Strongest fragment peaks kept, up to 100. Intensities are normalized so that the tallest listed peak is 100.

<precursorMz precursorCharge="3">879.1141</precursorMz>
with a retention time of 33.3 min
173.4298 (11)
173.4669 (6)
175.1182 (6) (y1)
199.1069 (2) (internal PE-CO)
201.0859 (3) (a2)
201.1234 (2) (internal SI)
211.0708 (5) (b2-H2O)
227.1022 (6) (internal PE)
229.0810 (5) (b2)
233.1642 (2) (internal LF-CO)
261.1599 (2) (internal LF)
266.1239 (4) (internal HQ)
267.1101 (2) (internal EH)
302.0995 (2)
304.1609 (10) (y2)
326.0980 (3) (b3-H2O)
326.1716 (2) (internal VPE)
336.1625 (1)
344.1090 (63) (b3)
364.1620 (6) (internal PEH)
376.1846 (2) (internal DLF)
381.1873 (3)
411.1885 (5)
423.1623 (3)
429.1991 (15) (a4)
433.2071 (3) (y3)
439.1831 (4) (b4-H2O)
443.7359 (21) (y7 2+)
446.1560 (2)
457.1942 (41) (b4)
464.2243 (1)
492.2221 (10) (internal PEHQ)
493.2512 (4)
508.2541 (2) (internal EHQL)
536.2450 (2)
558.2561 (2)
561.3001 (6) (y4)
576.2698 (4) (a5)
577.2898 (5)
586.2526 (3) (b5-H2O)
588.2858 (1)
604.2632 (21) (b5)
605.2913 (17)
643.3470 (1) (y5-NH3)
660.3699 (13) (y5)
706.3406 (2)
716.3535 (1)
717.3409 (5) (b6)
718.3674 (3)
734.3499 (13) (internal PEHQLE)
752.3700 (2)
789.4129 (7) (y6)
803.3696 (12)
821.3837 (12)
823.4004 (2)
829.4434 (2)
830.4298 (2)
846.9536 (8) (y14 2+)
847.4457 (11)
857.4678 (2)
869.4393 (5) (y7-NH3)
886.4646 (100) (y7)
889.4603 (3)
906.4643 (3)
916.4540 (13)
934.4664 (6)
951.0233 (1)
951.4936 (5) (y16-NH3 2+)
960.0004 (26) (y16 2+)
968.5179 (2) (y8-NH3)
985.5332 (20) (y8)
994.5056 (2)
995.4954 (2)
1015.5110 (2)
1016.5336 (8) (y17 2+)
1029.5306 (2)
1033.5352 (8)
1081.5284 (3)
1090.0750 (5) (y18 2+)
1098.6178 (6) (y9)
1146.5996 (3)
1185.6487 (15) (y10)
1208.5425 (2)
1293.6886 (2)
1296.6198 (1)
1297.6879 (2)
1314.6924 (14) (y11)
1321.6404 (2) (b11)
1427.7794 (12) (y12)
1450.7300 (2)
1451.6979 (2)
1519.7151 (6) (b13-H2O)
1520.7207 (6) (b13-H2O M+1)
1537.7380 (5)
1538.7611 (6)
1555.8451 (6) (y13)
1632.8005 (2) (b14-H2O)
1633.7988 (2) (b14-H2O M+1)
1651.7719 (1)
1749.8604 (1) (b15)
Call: [+42.0106]-ADDLFIPEHQLESIVPEVKEER (weak); alternatively [+42.0106]-ADDLFLPEHQLESIVPEVKEER (weak)
These differ only by I and L, which have the same mass.
Measured neutral mass: 2634.320 Da

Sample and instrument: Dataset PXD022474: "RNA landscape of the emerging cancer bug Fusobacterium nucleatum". Origin (species): Fusobacterium nucleatum subsp. nucleatum ATCC 23726. Proteins were subjected to digestion with trypsin. Instrument: Orbitrap Fusion; fragmentation: HCD.